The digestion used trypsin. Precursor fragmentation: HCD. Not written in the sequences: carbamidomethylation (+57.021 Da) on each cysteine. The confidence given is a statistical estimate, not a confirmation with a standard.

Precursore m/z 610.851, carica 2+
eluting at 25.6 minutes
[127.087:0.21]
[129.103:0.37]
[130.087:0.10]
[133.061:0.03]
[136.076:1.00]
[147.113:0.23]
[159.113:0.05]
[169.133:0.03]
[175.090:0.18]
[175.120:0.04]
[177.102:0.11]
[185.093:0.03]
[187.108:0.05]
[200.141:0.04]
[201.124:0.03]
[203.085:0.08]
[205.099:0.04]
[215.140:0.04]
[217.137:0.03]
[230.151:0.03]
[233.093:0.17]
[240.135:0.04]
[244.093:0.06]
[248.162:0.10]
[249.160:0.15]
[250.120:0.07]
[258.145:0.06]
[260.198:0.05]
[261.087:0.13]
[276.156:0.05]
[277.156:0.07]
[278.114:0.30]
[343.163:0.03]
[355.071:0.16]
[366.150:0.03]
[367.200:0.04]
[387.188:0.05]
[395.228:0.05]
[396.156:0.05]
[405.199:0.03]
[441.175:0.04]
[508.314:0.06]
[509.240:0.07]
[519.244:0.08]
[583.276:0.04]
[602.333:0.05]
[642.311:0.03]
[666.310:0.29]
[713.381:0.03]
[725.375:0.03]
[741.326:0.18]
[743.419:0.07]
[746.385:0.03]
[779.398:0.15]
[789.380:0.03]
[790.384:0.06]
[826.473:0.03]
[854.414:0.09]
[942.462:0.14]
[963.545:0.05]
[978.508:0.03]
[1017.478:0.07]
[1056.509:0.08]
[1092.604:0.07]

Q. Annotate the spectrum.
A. 129.103: y1-H2O, 130.087: y1-NH3, 147.113: y1, 230.151: a2, 240.135: b2-H2O, 248.162: y2, 258.145: b2, 387.188: b3, 395.228: y3, 508.314: y4, 583.276: b5-NH3, 602.333: p-NH3++, 713.381: b6, 826.473: b7, 963.545: y8, 1092.604: y9

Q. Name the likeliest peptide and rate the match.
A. KEENVILFTK (99%)
Looks chimeric with: AMYIMNEGYK, 2+, precursor 610.28. Ions: 203.085: b2, 366.150: b3, 367.200: y3, 741.326: y6, 854.414: y7, 1017.478: y8